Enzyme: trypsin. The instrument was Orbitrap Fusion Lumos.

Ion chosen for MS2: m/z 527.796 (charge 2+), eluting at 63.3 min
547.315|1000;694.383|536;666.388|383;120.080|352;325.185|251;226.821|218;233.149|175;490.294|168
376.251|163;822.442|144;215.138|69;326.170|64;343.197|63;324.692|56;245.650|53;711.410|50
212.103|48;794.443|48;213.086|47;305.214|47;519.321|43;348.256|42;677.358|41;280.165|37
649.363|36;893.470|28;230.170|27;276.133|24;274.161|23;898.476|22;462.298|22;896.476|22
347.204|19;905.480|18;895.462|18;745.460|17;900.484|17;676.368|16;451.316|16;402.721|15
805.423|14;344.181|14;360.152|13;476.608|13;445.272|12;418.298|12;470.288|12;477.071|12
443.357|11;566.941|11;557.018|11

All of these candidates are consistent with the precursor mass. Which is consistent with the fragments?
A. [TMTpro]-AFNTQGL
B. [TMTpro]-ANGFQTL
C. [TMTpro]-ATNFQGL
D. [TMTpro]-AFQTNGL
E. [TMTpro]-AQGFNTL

Candidate B: [TMTpro]-ANGFQTL.

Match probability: 95%
Annotation:
immonium F 120.080
y2-H2O+ 215.138
y2+ 233.149
internal-FQ 276.133
cleaved tag 305.214
y3-H2O+ 343.197
y3-NH3+ 344.181
a1+ 348.256
b1+ 376.251
a2+ 462.298
b2+ 490.294
a3+ 519.321
b3+ 547.315
a4+ 666.388
b4-H2O+ 676.368
b4-NH3+ 677.358
b4+ 694.383
a5+ 794.443
b5+ 822.442
b6-H2O+ 905.480